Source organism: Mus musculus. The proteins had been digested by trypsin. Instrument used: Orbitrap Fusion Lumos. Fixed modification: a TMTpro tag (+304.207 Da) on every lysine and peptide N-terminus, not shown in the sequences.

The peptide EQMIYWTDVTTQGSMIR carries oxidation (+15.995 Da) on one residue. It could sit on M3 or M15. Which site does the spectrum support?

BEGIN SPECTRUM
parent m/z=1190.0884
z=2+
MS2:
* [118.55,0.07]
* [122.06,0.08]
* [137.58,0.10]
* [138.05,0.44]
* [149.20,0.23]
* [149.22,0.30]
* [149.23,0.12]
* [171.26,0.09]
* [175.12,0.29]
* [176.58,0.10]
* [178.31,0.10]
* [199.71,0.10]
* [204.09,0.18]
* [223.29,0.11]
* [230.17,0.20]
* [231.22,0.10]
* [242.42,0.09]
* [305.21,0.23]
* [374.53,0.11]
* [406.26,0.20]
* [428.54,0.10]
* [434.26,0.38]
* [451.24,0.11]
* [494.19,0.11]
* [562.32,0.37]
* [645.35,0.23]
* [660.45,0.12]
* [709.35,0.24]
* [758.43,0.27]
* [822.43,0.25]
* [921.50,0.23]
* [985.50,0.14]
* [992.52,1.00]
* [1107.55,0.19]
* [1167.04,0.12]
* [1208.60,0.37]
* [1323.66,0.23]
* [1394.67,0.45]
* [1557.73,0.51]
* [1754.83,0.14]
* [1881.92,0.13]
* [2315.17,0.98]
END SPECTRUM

Assigned site M3: EQM[+15.9949]IYWTDVTTQGSMIR. On the basis of y9 at 992.52, y12 at 1394.67 and y13 at 1557.73, the site that fits is M3, not M15.

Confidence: very high, 99%
Ion assignments: y9 = 992.52; y13 = 1557.73; y12 = 1394.67; b1 = 434.26; y11 = 1208.60; b2 = 562.32; y1 = 175.12; b4-CH4SO = 758.43; b4 = 822.43; b3 = 709.35; b3-CH4SO = 645.35; b8-CH4SO = 1323.66; b5-CH4SO = 921.50; intact tag = 305.21; a1 = 406.26; y10 = 1107.55; b5 = 985.50; y16-CH4SO = 1881.92